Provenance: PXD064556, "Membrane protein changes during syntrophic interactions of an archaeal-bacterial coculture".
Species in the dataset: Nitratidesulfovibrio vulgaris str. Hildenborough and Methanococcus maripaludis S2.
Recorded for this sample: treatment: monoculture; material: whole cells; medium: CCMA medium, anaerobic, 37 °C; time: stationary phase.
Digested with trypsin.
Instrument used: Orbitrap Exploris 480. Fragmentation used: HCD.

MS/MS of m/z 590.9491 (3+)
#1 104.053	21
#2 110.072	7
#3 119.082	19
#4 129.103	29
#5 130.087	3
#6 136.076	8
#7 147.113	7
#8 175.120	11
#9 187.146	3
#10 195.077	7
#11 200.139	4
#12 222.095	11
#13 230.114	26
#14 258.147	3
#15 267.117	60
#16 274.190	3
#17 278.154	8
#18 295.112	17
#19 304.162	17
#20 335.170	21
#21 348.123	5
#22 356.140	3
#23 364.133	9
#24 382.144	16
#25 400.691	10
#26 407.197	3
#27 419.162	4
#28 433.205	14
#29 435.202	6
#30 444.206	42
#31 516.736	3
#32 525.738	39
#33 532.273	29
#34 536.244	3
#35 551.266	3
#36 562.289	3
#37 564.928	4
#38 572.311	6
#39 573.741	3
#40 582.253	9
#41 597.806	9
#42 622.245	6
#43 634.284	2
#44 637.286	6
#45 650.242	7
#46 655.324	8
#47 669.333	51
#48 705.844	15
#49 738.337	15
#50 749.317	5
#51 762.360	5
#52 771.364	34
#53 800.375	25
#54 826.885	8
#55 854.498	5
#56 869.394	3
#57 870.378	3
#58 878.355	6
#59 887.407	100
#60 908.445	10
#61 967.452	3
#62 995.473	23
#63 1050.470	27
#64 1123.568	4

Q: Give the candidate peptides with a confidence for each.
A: TQMTDAKSGITTEEMK
Reliability: 99%

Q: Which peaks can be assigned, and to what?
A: 104.05 = immonium M; 129.10 = y1-H2O; 130.09 = y1-NH3; 147.11 = y1; 230.11 = b2; 258.15 = internal-SGI; 278.15 = y2; 348.12 = internal-MTD; 407.20 = y3; 419.16 = internal-MTDA; 536.24 = y4; 562.29 = y10^2+; 597.81 = y11^2+; 637.29 = y5; 655.32 = y12^2+; 705.84 = y13^2+; 738.34 = y6; 762.36 = y14-H2O^2+; 771.36 = y14^2+; 826.89 = y15-NH3^2+; 908.45 = y8; 995.47 = y9; 1123.57 = y10
Likely also present: MYSMHVEER, charge 2, m/z 591.26; its peaks: 175.12 = y1; 295.11 = b2; 304.16 = y2; 382.14 = b3; 433.21 = y3; 532.27 = y4; 650.24 = b5; 669.33 = y5; 749.32 = b6; 800.38 = y6; 878.36 = b7; 887.41 = y7; 1050.47 = y8